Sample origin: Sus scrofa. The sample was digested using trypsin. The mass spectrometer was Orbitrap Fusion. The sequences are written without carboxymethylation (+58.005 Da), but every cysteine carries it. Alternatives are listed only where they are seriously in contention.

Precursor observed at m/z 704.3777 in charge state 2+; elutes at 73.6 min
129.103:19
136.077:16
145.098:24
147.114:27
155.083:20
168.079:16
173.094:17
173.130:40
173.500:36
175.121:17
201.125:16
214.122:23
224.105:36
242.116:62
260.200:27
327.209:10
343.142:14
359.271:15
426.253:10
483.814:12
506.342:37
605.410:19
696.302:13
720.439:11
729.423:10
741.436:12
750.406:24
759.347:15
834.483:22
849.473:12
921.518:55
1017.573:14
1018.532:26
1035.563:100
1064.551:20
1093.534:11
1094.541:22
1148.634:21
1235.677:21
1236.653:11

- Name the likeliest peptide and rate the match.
  ATSLNSNDVFVLK
Certainty: very strong

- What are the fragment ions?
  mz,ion
147.11,y1
260.20,y2
359.27,y3
506.34,y4
605.41,y5
720.44,y6
834.48,y7
921.52,y8
1035.56,y9
1148.63,y10
1235.68,y11
173.09,b2
129.10,y1-18
1018.53,y9-17
155.08,b2-18
242.12,b3-18
145.10,a2
173.13,int. SL-28
201.13,int. SL